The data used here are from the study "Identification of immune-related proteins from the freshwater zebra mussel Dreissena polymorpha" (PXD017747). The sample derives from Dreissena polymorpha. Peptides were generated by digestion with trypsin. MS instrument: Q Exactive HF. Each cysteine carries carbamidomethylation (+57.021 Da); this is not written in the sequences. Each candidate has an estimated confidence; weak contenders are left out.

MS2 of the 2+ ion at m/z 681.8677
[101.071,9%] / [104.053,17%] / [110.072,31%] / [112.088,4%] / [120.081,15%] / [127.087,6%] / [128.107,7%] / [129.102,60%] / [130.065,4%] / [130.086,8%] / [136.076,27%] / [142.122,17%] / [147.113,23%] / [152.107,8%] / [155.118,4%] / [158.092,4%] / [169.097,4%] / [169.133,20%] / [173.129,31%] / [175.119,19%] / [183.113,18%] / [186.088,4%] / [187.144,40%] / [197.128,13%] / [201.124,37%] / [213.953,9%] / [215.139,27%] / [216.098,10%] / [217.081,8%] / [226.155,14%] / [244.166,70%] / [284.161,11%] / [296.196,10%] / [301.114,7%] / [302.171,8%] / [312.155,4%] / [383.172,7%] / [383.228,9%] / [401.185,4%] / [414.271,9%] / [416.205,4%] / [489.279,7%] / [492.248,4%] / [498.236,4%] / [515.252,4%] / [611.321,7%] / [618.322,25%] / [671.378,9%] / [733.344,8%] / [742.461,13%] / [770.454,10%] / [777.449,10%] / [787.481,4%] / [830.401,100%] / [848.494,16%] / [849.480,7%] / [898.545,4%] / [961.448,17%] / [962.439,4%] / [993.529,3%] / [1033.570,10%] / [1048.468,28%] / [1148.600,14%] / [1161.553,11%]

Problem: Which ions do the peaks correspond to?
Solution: 147.113 (y1), 244.166 (y2), 414.271 (y4), 777.449 (y7), 848.494 (y8), 1033.570 (y10), 1148.600 (y11), 215.139 (b2), 515.252 (b5), 129.102 (y1-H2O), 130.086 (y1-NH3), 226.155 (y2-H2O), 197.128 (b2-H2O), 312.155 (b3-H2O), 187.144 (a2), 302.171 (a3), 301.114 (int. DGQ), 101.071 (immonium Q), 136.076 (immonium Y)

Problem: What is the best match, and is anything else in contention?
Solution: LTDGQASYLGIPK - 0.99